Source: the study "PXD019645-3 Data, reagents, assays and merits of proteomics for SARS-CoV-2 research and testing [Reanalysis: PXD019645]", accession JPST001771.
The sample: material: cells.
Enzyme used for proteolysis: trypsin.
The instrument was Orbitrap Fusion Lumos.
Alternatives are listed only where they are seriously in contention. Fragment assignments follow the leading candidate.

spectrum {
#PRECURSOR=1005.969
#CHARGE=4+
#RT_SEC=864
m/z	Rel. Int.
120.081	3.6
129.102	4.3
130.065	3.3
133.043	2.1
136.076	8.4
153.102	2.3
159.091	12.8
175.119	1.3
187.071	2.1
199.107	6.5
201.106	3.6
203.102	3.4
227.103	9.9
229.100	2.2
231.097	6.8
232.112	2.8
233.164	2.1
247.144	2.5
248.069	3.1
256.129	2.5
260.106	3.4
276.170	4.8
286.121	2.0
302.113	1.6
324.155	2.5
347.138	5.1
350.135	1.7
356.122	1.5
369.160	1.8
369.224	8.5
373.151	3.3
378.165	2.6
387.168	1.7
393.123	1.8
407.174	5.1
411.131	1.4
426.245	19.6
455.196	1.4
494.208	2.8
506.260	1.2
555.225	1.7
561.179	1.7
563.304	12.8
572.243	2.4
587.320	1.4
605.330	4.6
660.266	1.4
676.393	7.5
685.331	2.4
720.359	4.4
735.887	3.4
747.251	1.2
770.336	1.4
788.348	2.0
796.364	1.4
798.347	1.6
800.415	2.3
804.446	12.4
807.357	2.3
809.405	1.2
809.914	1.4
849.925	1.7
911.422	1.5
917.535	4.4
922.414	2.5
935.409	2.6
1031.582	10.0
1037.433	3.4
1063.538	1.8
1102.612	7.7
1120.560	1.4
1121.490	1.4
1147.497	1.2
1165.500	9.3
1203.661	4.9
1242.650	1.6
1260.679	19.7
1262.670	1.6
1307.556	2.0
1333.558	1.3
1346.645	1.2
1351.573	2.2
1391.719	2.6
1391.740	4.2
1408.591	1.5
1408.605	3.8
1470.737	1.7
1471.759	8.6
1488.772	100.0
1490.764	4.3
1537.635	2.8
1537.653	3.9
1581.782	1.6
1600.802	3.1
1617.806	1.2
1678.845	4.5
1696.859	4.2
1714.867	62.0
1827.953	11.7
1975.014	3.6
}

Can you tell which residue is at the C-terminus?
The residue is arginine (R).

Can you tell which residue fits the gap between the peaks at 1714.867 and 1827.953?
The residue matching the gap of 113.086 is leucine or isoleucine (L/I), residue mass 113.084.

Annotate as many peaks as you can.
y1 +R = 175.119, y3 +PP = 369.224, y4 +G = 426.245, y5 +H = 563.304, y6 +L = 676.393, y7 +Q = 804.446, y8 +I = 917.535, y9 +N = 1031.582, y10 +A = 1102.612, y11 +T = 1203.661, y12 +G = 1260.679, y13 +M = 1391.719, y14 +P = 1488.772, y15 +E = 1617.806, y15 2+ = 809.405, y16 +P = 1714.867, y17 +L = 1827.953, y18 +F = 1975.014, b2 +TE = 231.097, b3 +F = 378.165, b4 +K = 506.260, b5 +V = 605.330, b6 +D = 720.359, b8 +SD = 922.414, b9 +D = 1037.433, b10 +Q = 1165.500, b11 +W = 1351.573, b12 +G = 1408.605, b13 +E = 1537.635, y14-NH3 = 1471.759, y14-H2O 2+ = 735.887, y15-NH3 = 1600.802, y15-H2O 2+ = 800.415, y16-H2O = 1696.859, b5-H2O = 587.320, b10-H2O = 1147.497, b11-H2O = 1333.558, a2 = 203.102, int(GE) = 187.071, int(PE-CO) = 199.107, int(PM-CO) = 201.106, int(PE) = 227.103, int(PM) = 229.100, int(C(cam)V-CO) = 232.112, int(VF) = 247.144, int(SC(cam)) = 248.069, int(C(cam)V) = 260.106, int(FK) = 276.170, int(PMG) = 286.121, int(PEP) = 324.155, int(SC(cam)V) = 347.138, int(GEY) = 350.135, int(WGE) = 373.151, int(PMGT) = 387.168, int(YSC(cam)-H2O) = 393.123, int(C(cam)VF) = 407.174, int(YSC(cam)) = 411.131, int(PEPM) = 455.196, int(SC(cam)VF) = 494.208, Imm-F = 120.081, Imm-C(cam) = 133.043, Imm-Y = 136.076, Imm-W = 159.091, y15 2+ 13C = 809.914

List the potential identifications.
TEFKVDSDDQWGEYSC(cam)VFLPEPMGTANIQLHGPPR (prob. 0.99)